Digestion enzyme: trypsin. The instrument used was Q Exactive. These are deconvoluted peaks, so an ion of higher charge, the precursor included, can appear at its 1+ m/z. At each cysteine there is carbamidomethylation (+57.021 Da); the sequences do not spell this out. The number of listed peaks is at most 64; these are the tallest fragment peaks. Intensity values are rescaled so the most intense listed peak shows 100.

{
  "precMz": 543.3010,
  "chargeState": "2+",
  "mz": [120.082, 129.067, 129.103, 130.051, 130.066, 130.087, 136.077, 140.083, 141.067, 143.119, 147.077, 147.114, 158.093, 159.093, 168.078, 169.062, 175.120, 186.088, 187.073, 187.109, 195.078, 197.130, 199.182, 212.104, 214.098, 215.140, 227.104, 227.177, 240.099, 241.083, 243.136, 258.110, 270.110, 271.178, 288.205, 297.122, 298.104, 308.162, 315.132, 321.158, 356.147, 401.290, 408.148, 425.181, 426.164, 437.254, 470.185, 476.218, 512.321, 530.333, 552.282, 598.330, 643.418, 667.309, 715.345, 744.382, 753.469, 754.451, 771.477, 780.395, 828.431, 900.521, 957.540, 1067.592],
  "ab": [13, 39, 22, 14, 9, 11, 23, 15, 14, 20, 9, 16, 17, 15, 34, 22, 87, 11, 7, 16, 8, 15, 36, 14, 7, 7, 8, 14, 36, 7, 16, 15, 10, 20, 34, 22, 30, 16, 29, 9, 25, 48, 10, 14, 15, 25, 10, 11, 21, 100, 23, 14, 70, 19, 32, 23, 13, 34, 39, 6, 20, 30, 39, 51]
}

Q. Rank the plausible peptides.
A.
- QGEQIEIIR - confident

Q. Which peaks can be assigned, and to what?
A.
| m/z | ion |
|---|---|
| 175.120 | y1 |
| 288.205 | y2 |
| 401.290 | y3 |
| 530.333 | y4 |
| 643.418 | y5 |
| 771.477 | y6 |
| 900.521 | y7 |
| 957.540 | y8 |
| 186.088 | b2 |
| 315.132 | b3 |
| 271.178 | y2-NH3 |
| 512.321 | y4-H2O |
| 753.469 | y6-H2O |
| 754.451 | y6-NH3 |
| 168.078 | b2-H2O |
| 169.062 | b2-NH3 |
| 297.122 | b3-H2O |
| 298.104 | b3-NH3 |
| 425.181 | b4-H2O |
| 426.164 | b4-NH3 |
| 667.309 | b6-H2O |
| 780.395 | b7-H2O |
| 158.093 | a2 |
| 187.073 | int. GE |
| 199.182 | int. II-CO |
| 215.140 | int. IE-CO |
| 227.177 | int. II |
| 240.099 | int. EQ-H2O |
| 243.136 | int. IE |
| 258.110 | int. EQ |

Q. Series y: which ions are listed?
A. y1, y2, y3, y4, y5, y6, y7 and y8.

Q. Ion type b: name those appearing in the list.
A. b2 and b3.

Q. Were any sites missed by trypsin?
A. None were missed.